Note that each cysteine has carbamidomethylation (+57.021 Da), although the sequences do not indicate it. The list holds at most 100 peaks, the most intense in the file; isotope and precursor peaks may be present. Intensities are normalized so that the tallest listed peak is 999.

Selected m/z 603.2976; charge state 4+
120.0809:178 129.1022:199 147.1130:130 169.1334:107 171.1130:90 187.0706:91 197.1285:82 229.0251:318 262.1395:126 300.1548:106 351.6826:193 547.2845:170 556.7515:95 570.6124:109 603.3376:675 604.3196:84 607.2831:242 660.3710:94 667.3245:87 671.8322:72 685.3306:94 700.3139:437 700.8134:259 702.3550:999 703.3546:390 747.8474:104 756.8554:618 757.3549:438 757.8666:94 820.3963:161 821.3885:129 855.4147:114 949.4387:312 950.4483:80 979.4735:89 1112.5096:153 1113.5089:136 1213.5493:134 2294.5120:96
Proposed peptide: AGSKPFNPVLGETYECIREDK - 0.99
Elemental formula: C105H164N28O35S | Monoisotopic mass: 2409.1635 Da | Intensity explained: 77% | Cleavages seen: 11 of 20 | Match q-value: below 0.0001 | Precursor neutral mass: 2409.161 Da | Residues whose order the peaks leave open: A1-N7, P8-V9, G11-E12, R18-E19
Assigned peaks:
| m/z | ion |
|---|---|
| 120.0809 | Imm-F |
| 129.1022 | y(1)-H2O |
| 147.1130 | y(1) |
| 169.1334 | int PV-CO |
| 171.1130 | int LG |
| 187.0706 | int GE |
| 197.1285 | int PV |
| 262.1395 | y(2) |
| 300.1548 | int LGE |
| 351.6826 | b(7)^2 |
| 547.2845 | y(4) |
| 556.7515 | y(8)^2 |
| 607.2831 | y(9)^2 |
| 660.3710 | y(5) |
| 685.3306 | b(7)-NH3 |
| 700.3139 | y(11)^2 |
| 700.8134 | y(11)^2 M+1 |
| 702.3550 | b(7) |
| 703.3546 | b(7) M+1 |
| 747.8474 | y(12)-H2O^2 |
| 756.8554 | y(12)^2 |
| 757.3549 | y(12)^2 M+1 |
| 820.3963 | y(6) |
| 949.4387 | y(7) |
| 950.4483 | y(7) M+1 |
| 1112.5096 | y(8) |
| 1113.5089 | y(8) M+1 |
| 1213.5493 | y(9) |

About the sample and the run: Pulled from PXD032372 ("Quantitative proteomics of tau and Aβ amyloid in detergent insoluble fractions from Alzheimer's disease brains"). The sample analysed here came from Homo sapiens. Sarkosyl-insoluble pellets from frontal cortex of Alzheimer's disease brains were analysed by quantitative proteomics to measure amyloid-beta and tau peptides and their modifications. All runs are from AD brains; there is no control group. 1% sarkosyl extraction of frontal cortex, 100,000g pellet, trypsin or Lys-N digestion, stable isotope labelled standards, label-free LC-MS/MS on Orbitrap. Digested with trypsin. Fragment spectra were generated by HCD and measured on Orbitrap Eclipse.